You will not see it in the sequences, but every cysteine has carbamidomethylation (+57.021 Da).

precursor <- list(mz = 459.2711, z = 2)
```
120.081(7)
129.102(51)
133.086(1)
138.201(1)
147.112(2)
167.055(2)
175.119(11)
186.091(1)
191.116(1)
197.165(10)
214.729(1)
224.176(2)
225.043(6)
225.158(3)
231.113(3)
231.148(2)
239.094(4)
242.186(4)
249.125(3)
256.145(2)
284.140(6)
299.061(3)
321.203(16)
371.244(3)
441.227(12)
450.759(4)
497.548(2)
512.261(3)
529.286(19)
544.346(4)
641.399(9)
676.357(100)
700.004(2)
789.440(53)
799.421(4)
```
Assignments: y1 +R (175.12), y4 +APW (529.29), y5 +F (676.36), y6 +L (789.44), b2 +KL (242.19), y3-NH3 (441.23), y4-NH3 (512.26), b2-H2O (224.18), b2-NH3 (225.16), b3-H2O (371.24), precursor-NH3++ (450.76), int(PW-CO) (256.15), int(PW) (284.14), F immonium (120.08)
Rank 1: KLFAPWR
Estimated confidence: secure
Mods: none
Chemical formula: C46H68N12O8
Mass error: -0.7 ppm
Organism: Homo sapiens
Neutral mass: 916.528 Da

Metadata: The biological material was derived from Homo sapiens. Enzymatic digestion was performed using trypsin. Spectra were acquired by HCD fragmentation.